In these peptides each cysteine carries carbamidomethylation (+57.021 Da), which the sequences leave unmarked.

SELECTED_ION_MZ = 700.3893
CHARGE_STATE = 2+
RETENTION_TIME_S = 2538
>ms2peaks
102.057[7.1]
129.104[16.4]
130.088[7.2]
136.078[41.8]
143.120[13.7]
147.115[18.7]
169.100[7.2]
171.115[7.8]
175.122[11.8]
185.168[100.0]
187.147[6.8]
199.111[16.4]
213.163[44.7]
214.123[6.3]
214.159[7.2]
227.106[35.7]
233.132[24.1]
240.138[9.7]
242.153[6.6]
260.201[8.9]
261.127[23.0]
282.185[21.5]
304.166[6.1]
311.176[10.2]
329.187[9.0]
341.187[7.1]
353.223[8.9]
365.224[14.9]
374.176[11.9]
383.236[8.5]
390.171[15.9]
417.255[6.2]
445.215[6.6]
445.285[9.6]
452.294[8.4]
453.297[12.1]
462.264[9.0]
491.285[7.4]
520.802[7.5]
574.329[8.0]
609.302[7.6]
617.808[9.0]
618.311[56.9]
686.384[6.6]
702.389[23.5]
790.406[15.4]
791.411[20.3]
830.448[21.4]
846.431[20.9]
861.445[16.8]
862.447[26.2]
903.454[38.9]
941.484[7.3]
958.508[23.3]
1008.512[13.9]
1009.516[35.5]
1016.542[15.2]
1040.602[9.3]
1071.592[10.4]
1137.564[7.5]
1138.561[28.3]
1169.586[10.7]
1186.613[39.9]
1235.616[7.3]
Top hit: GLGTLQQGEVIER (fairly confident, 90%)
Modifications: none
Theoretical neutral mass: 1398.7467 Da
Mass error: +12.4 ppm
Matched intensity: 15%
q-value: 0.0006
Protein's organism: Brochothrix thermosphacta
Observed mass: 1398.764 Da
Order not shown by the fragments: G1-L2, G3-T4, G8-V10
Annotated peaks:
  702.389 y6
  958.508 y8
  830.448 y7
  143.120 a2
  175.122 y1
  1071.592 y9
  311.176 b4-H2O
  329.187 b4
  171.115 b2
  941.484 y8-NH3
  102.057 immonium E
  417.255 y3
  304.166 y2
Apparently also in the isolation window: YPEFASEEGQLK, charge 2, m/z 699.34; its peaks: y1 147.115, y2 260.201, b2 261.127, b3 390.171, y4 445.285, y5 574.329, y7 790.406, y8 861.445, y9 1008.512, y10 1137.564

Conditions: The sample: material: bacterial cells; medium: meat simulation medium; time: exponential growth phase. enzyme=trypsin. Which instrument and fragmentation? Q Exactive HF-X and HCD.